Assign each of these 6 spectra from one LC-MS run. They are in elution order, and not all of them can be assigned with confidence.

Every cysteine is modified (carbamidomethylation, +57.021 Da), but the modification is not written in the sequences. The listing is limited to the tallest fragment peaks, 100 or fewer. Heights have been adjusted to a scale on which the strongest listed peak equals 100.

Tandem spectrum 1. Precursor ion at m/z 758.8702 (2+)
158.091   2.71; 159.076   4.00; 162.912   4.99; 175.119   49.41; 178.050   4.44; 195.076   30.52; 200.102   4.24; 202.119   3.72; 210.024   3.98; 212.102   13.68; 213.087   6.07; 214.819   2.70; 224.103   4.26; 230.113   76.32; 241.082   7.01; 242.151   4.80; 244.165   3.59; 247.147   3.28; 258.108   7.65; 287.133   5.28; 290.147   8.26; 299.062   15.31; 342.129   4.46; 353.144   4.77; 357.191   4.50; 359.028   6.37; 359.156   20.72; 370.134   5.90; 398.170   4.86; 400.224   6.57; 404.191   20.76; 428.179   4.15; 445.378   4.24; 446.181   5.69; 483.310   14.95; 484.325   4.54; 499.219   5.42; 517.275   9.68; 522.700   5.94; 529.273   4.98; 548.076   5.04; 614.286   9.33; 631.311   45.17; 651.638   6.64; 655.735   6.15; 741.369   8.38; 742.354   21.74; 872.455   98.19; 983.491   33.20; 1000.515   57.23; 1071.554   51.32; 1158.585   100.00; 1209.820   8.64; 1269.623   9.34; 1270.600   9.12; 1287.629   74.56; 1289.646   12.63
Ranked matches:
- TQESAQLQNLNDR [near certain, 99%]
Mass error: -1.3 ppm
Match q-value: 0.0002
Order not fixed by the main ion series: T1-Q2, L7-Q8
Matched peaks: [(175.119, "y1"), (290.147, "y2"), (404.191, "y3"), (517.275, "y4"), (631.311, "y5"), (872.455, "y7"), (1000.515, "y8"), (1071.554, "y9"), (1158.585, "y10"), (1287.629, "y11"), (230.113, "b2"), (359.156, "b3"), (158.091, "y1-NH3"), (614.286, "y5-NH3"), (741.369, "y6-H2O"), (742.354, "y6-NH3"), (983.491, "y8-NH3"), (1269.623, "y11-H2O"), (1270.600, "y11-NH3"), (212.102, "b2-H2O"), (213.087, "b2-NH3"), (342.129, "b3-NH3"), (428.179, "b4-H2O"), (499.219, "b5-H2O"), (202.119, "a2"), (159.076, "int(SA)"), (200.102, "int(AQ)"), (242.151, "int(QL)"), (258.108, "int(QE)"), (287.133, "int(SAQ)")]

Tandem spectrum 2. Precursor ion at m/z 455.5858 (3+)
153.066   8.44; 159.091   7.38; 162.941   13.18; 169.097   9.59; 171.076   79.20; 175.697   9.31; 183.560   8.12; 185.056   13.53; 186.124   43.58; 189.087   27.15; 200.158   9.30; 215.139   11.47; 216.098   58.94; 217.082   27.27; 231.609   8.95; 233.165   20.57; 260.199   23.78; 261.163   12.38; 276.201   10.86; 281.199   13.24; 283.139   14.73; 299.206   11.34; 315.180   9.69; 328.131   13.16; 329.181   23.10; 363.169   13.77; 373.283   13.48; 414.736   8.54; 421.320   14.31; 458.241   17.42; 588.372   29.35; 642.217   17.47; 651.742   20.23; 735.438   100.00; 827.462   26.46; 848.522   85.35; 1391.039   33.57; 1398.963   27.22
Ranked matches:
- TDDGKLFSQLIK [toss-up, 50%]
- TDDGKLFSQLLK [toss-up, 50%]
Matched peaks (first sequence): [(260.199, "y2"), (373.283, "y3"), (588.372, "y5"), (735.438, "y6"), (848.522, "y7"), (217.082, "b2"), (189.087, "a2"), (299.206, "int(GKL)"), (329.181, "int(SQL)")]

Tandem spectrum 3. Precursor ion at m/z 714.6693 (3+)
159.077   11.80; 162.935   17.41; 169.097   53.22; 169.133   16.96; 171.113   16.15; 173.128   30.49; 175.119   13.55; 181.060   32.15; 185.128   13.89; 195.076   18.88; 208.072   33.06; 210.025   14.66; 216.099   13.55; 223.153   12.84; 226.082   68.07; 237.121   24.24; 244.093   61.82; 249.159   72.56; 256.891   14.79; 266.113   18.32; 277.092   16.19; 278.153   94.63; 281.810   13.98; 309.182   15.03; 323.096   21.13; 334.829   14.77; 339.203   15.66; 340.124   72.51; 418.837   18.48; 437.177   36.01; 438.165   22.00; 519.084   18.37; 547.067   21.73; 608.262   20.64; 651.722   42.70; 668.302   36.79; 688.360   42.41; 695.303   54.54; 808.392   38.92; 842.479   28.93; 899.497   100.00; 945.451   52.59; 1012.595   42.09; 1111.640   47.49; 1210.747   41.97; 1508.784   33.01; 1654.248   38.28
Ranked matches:
- ENNPALGIDCLHLSTNDMK [very likely, 90%]
Mass error: -1.0 ppm
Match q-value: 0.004
Order not fixed by the main ion series: E1-N2, N3-L11, T15-D17, M18-K19
Matched peaks: [(278.153, "y2"), (608.262, "y5"), (695.303, "y6"), (808.392, "y7"), (945.451, "y8"), (244.093, "b2"), (226.082, "b2-H2O"), (340.124, "b3-H2O"), (437.177, "b4-H2O"), (438.165, "b4-NH3"), (216.099, "a2"), (339.203, "int(PALG)")]

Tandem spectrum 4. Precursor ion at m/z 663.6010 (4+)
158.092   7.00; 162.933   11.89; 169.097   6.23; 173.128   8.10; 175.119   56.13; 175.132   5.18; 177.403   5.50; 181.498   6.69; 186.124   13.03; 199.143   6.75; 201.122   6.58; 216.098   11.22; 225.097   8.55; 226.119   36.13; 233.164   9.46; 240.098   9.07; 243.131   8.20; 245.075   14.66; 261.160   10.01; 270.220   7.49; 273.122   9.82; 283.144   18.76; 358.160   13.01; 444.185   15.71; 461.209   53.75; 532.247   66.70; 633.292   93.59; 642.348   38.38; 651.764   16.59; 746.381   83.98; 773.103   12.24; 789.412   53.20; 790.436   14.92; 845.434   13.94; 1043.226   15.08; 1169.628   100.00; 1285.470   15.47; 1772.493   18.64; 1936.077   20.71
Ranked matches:
- VGKDELFVLEQSHPQVVLTAGNDR [very likely, 90%]
Mass error: +1.3 ppm
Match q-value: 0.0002
Order not fixed by the main ion series: V1-L6, V8-H13, P14-V16, G21-D23
Matched peaks: [(175.119, "y1"), (461.209, "y4"), (532.247, "y5"), (633.292, "y6"), (746.381, "y7"), (845.434, "y8"), (1169.628, "y11"), (642.348, "b6"), (789.412, "b7"), (158.092, "y1-NH3"), (273.122, "y2-NH3"), (444.185, "y4-NH3"), (186.124, "int(GK)"), (199.143, "int(VV)"), (216.098, "int(QS)"), (225.097, "int(SH)"), (226.119, "int(PQ)"), (233.164, "int(LF-CO)"), (243.131, "int(EL)"), (245.075, "int(DE)"), (261.160, "int(LF)"), (358.160, "int(DEL)")]

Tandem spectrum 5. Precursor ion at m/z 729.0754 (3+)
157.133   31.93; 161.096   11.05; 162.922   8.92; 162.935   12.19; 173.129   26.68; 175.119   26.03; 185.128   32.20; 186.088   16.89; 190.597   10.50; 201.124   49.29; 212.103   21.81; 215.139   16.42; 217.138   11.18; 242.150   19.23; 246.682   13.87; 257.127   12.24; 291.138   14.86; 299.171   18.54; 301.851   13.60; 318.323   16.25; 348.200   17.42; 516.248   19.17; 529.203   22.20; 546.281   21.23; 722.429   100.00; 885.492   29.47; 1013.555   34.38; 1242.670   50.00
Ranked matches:
- ALLQGLYALQTQYPHILSR [very likely, 90%]
Mass error: -0.5 ppm
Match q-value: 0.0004
Order not fixed by the main ion series: A1-L2, L3-T11, P14-S18
Matched peaks: [(175.119, "y1"), (722.429, "y6"), (885.492, "y7"), (1013.555, "y8"), (185.128, "b2"), (157.133, "a2"), (173.129, "int(LS-CO)"), (186.088, "int(QG)"), (201.124, "int(LS)"), (242.150, "int(LQ)"), (299.171, "int(LQG)"), (348.200, "int(PHI)")]

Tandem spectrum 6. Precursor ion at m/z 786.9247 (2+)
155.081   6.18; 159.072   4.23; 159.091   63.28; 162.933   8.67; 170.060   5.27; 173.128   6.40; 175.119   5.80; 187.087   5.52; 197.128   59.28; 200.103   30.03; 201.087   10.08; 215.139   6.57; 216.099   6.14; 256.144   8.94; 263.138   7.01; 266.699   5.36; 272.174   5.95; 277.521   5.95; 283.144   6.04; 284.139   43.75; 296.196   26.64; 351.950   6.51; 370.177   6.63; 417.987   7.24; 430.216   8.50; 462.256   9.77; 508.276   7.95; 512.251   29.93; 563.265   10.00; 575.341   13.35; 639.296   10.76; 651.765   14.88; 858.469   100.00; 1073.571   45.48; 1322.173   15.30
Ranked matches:
- ITVWSQPWLDSIK [very likely, 90%]
Mass error: +0.0 ppm
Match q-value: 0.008
Order not fixed by the main ion series: I1-T2, V3-W4, S5-Q6, P7-W8, D10-K13
Matched peaks: [(462.256, "y4"), (575.341, "y5"), (858.469, "y7"), (1073.571, "y9"), (215.139, "b2"), (197.128, "b2-H2O"), (296.196, "b3-H2O"), (216.099, "int(SQ)"), (256.144, "int(PW-CO)"), (284.139, "int(PW)"), (512.251, "int(PWLD)"), (159.091, "imm(W)")]

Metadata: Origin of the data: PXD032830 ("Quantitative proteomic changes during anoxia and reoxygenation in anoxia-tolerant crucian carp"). Tissue lysis, acetone precipitation, reduction and alkylation, trypsin digestion, ZipTip C18 cleanup; nano-LC on a 50 cm PepMap C18 column with a Q Exactive, data-dependent top-10 HCD, label-free quantification. Digestion was done with trypsin. Acquisition instrument: Q Exactive.